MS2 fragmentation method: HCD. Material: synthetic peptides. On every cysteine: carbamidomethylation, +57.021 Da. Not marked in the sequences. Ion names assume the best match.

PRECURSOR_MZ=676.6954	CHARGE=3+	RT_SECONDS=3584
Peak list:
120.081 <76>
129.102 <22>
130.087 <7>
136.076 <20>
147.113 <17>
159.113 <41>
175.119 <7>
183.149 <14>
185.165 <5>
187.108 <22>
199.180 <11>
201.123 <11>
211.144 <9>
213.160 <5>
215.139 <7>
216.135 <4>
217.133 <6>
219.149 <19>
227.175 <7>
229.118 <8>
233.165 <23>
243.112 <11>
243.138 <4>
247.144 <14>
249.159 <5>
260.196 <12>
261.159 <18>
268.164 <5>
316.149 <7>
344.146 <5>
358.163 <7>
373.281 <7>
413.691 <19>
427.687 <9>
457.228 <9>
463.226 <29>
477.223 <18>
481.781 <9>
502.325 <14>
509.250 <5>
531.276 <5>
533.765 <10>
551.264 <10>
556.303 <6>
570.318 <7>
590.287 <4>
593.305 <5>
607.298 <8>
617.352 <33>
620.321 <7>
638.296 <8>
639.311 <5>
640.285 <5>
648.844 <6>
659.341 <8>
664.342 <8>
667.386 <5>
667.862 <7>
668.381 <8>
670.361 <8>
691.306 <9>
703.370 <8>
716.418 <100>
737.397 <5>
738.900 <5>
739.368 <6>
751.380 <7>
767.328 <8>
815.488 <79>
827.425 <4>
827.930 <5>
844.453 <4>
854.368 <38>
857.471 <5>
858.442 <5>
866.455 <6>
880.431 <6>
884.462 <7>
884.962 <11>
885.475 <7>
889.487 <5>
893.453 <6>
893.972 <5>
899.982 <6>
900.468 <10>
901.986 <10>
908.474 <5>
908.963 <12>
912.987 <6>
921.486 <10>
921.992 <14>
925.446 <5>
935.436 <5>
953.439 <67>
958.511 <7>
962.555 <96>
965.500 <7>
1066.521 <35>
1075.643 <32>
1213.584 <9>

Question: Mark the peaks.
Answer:
y1 147.11
y2 260.20
y3 373.28
y4 502.33
y5 617.35
y6 716.42
y7 815.49
y8 962.56
y8^2 481.78
y9 1075.64
y15^2 921.49
b2 187.11
b3 316.15
b5 531.28
b6 691.31
b7 854.37
b7^2 427.69
b8 953.44
b8^2 477.22
b9 1066.52
b9^2 533.77
b10 1213.58
b10^2 607.30
y1-H2O 129.10
y1-NH3 130.09
b8-H2O 935.44
a2 159.11
a8 925.45
VI-CO internal 185.17
LL-CO internal 199.18
VE-CO internal 201.12
VI internal 213.16
SK internal 216.14
FV-CO internal 219.15
LL internal 227.18
VE internal 229.12
IF-CO internal 233.17
FV internal 247.14
IF internal 261.16
VDE internal 344.15
DEL internal 358.16
VDEL internal 457.23
KCYV internal 551.26
immonium F 120.08
immonium Y 136.08
y15^2 isotope 921.99

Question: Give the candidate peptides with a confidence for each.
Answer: SVESKCYVIFVVDELLK, probability 0.99

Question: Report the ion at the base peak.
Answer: The ion y6 gives the peak at m/z 716.418; it corresponds to the last 6 residues (VDELLK), charge 1+.

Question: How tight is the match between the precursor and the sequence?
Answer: The theoretical m/z is 676.6956, which gives an error of -0.3 ppm.